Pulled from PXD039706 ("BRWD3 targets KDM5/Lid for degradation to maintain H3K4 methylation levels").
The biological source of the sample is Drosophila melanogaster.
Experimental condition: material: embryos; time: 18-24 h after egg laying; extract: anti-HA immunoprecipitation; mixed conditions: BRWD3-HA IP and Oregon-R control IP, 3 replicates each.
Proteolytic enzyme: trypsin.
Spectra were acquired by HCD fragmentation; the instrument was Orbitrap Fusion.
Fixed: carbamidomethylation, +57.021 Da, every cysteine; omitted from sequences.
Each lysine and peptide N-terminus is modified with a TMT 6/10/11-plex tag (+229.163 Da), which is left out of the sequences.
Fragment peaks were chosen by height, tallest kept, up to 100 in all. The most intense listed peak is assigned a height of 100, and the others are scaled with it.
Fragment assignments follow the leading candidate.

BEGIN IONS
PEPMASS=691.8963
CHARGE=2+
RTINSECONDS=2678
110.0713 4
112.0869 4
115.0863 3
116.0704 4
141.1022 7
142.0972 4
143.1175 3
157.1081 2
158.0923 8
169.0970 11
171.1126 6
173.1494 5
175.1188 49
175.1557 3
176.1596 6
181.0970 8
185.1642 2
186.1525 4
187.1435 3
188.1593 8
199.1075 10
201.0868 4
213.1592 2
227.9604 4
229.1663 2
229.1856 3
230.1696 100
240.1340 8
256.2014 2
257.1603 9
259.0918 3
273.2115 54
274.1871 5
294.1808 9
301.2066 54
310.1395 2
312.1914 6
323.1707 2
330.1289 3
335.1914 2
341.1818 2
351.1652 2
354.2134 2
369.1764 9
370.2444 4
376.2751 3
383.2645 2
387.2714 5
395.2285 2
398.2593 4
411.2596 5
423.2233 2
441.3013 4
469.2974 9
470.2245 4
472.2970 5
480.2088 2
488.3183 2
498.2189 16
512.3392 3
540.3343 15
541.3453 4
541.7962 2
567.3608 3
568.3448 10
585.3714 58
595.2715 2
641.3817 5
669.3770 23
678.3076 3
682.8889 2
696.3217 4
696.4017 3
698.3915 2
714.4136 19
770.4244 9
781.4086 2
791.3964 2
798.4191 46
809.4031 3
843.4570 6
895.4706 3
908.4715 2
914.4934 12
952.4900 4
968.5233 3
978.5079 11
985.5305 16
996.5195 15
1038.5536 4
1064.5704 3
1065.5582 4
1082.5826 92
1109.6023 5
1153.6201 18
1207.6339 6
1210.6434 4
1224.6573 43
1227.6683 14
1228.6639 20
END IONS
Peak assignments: 175.1188 = y1, 274.1871 = y2, 387.2714 = y3, 488.3183 = y4, 585.3714 = y5, 714.4136 = y6, 843.4570 = y7, 914.4934 = y8, 985.5305 = y9, 1082.5826 = y10, 541.7962 = y10 2+, 301.2066 = b1, 398.2593 = b2, 469.2974 = b3, 540.3343 = b4, 669.3770 = b5, 798.4191 = b6, 895.4706 = b7, 996.5195 = b8, 1109.6023 = b9, 157.1081 = y1-H2O, 158.0923 = y1-NH3, 257.1603 = y2-NH3, 370.2444 = y3-NH3, 567.3608 = y5-H2O, 568.3448 = y5-NH3, 696.4017 = y6-H2O, 1064.5704 = y10-H2O, 1065.5582 = y10-NH3, 978.5079 = b8-H2O, 273.2115 = a1, 441.3013 = a3, 512.3392 = a4, 641.3817 = a5, 770.4244 = a6, 968.5233 = a8, 682.8889 = parent-H2O 2+, 141.1022 = int PA-CO, 169.0970 = int PA, 171.1126 = int PT-CO, 181.0970 = int PT-H2O, 185.1642 = int IV-CO, 199.1075 = int PT, 201.0868 = int AE, 213.1592 = int IV, 240.1340 = int PAA, 259.0918 = int EE, 294.1808 = int PTI-H2O, 312.1914 = int PTI, 330.1289 = int AEE, 369.1764 = int PAAE, 411.2596 = int PTIV, 498.2189 = int PAAEE, 595.2715 = int PAAEEP, 112.0869 = imm R-NH3, 230.1696 = tag ion
Best hit: APAAEEPTIVR, 0.99
Molecular formula: C58[13C]4H104N15[15N]O19
Calculated monoisotopic mass: 1381.7768 Da
Precursor error: +0.9 ppm
Explained intensity: 78%
Cleavages seen: 10 of 10
Observed mass: 1381.778 Da
Specificity: one end was not made by the enzyme